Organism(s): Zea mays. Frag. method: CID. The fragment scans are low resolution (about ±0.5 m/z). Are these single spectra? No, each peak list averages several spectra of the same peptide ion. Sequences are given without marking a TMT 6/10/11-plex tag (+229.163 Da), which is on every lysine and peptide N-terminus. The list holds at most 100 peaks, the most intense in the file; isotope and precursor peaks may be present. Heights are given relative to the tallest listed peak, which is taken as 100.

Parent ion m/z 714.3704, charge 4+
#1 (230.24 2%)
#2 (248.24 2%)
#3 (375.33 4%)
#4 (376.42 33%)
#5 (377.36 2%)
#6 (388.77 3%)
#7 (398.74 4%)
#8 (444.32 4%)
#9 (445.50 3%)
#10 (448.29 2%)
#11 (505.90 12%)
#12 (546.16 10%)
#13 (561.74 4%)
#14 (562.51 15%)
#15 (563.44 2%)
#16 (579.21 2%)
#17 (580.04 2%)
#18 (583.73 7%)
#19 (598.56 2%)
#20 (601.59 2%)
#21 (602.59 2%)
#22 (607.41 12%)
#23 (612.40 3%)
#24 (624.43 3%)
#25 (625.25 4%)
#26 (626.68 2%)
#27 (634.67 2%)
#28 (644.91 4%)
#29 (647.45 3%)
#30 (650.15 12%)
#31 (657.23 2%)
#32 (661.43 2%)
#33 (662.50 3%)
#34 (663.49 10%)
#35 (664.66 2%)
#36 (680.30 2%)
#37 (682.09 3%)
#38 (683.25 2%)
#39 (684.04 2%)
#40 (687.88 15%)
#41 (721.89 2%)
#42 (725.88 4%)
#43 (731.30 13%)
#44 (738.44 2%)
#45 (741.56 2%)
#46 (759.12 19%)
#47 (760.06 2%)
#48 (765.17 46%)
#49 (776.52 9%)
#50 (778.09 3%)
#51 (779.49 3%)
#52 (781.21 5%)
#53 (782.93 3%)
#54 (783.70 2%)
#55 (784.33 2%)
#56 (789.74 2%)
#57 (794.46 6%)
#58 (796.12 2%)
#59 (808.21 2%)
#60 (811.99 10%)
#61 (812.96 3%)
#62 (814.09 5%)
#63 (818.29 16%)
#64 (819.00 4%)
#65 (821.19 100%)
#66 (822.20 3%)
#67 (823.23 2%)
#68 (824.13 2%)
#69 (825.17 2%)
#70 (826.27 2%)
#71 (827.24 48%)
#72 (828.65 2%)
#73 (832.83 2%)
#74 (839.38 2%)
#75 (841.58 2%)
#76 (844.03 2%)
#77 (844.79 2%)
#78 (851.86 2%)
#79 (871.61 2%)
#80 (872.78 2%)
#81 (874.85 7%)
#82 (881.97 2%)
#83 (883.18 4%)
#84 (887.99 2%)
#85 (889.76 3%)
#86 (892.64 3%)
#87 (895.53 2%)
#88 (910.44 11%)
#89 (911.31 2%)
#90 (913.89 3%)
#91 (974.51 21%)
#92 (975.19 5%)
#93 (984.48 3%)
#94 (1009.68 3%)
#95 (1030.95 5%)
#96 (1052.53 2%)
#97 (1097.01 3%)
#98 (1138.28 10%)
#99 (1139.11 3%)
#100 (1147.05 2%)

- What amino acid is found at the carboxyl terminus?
  Lysine, i.e. K.

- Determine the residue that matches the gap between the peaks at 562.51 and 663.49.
  The peaks are 100.98 apart, matching threonine (T) with residue mass 101.05.

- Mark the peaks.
  827.24: b19+++
765.17: b18+++
376.42: y1
974.51: b15++
818.29: b12++
562.51: y2
687.88: b16+++
650.15: b15+++
505.90: b6++
607.41: b14+++
910.44: b14++
663.49: y3
1138.28: b18-H2O++
546.16: b12+++
776.52: y4-H2O
794.46: y4
782.93: b11++
377.36: y1 13C
664.66: y3 13C
563.44: y2 13C

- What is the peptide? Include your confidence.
  YHHEVDPDEVNALAQLMTWK, 99%

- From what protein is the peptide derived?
  Glutamate dehydrogenase (GDH1, Q43260), residues 71 to 90.

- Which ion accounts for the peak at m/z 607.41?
  The signal at m/z 607.41 corresponds to b14+++, namely the first 14 residues (YHHEVDPDEVNALA), charge 3+.

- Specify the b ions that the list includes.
  b6, b11, b12, b14, b15, b16, b18 and b19.

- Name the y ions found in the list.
  y1, y2, y3 and y4.